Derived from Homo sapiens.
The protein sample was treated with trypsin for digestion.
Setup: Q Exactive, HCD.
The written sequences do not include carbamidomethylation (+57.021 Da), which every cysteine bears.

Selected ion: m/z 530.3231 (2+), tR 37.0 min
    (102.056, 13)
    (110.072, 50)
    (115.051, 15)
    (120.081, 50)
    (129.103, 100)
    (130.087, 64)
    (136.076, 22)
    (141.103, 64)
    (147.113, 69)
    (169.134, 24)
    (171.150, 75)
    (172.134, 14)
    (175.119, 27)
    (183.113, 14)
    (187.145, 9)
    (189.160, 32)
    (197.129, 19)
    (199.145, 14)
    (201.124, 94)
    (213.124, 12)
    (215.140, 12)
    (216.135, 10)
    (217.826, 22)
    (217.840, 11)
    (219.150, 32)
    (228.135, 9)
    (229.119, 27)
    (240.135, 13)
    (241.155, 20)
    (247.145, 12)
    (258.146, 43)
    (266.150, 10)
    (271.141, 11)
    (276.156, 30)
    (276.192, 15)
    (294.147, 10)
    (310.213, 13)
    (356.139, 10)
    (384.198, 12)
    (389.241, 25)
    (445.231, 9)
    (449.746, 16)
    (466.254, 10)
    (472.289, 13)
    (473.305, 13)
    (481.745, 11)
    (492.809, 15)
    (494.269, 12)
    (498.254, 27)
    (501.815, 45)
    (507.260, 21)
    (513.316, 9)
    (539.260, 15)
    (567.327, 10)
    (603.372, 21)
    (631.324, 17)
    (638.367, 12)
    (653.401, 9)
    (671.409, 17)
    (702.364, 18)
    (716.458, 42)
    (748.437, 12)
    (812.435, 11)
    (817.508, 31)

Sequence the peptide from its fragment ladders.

The precursor appears at m/z 530.3231 with charge 2+; its neutral mass is 1058.632 Da.

The y series goes from the C-terminus, and its starting value is water plus a proton (19.018):
y1 147.113: +128.095 = K
y2 276.156: +129.043 = E
y3 389.241: +113.085 = L/I
y5 603.372: +214.131 = maybe L/I + T; order not shown
y6 716.458: +113.086 = L/I
y7 817.508: +101.050 = T
Interval from the last y ion to the full peptide (MH+): 242.13 = maybe E + L/I, or K + N; order not shown

Sequence with mass gaps: [gap 242.13]TL[gap 214.131]LEK. L stands for leucine or isoleucine, which have the same mass.

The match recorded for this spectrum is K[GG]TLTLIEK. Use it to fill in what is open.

242.13 Da is K[GG], whose residues add up to 242.138.
214.131 Da is TL, whose residues add up to 214.132.
Calculated mass 1058.634 Da; observed 1058.632 Da.

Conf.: 99%
Peak labels: 102.06 Imm-E; 129.10 y1-H2O; 130.09 y1-NH3; 147.11 y1; 258.15 y2-H2O; 276.16 y2; 389.24 y3; 603.37 y5; 653.40 b5-H2O; 671.41 b5; 716.46 y6; 817.51 y7